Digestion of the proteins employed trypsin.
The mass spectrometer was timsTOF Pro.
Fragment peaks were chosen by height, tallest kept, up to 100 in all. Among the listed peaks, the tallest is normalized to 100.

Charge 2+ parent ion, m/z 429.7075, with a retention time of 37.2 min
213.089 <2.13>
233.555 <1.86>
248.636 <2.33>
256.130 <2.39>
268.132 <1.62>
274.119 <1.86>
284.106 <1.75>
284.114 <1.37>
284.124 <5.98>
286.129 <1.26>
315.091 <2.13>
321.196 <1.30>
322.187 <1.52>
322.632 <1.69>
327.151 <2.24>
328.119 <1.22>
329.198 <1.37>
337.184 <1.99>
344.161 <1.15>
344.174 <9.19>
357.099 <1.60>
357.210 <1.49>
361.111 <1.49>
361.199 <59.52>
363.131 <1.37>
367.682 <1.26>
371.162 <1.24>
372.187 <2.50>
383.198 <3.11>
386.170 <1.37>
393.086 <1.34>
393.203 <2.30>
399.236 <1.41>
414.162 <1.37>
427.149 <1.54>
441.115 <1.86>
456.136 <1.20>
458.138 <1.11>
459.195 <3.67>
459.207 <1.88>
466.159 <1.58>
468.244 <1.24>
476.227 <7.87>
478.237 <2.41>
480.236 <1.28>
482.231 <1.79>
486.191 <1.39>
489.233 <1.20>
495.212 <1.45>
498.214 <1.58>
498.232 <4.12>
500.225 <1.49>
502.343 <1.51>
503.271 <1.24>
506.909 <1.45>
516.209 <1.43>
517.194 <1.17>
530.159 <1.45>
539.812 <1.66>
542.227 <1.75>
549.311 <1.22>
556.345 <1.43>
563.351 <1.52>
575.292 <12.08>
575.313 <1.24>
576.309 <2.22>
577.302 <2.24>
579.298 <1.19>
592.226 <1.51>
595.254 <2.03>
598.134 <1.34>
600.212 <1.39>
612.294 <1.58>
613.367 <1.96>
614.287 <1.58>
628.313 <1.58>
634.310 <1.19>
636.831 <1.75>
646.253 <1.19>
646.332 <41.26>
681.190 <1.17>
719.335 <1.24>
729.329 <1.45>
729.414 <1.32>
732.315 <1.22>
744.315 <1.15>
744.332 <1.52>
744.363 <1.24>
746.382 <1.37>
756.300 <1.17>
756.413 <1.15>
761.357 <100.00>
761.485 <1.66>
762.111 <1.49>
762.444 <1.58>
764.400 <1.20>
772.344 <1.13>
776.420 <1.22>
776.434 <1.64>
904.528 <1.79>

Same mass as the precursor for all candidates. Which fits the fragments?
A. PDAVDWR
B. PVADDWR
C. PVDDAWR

Option A. b and y ions matched to peaks: 9 for A, 5 for B and 3 for C.

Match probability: 0.98
Fragment assignments:
213.089: b2
256.130: a3
284.124: b3
344.174: y2-NH3
361.199: y2
383.198: b4
459.195: y3-NH3
476.227: y3
498.214: b5
575.292: y4
628.313: y5-H2O
646.332: y5
744.332: y6-NH3
761.357: y6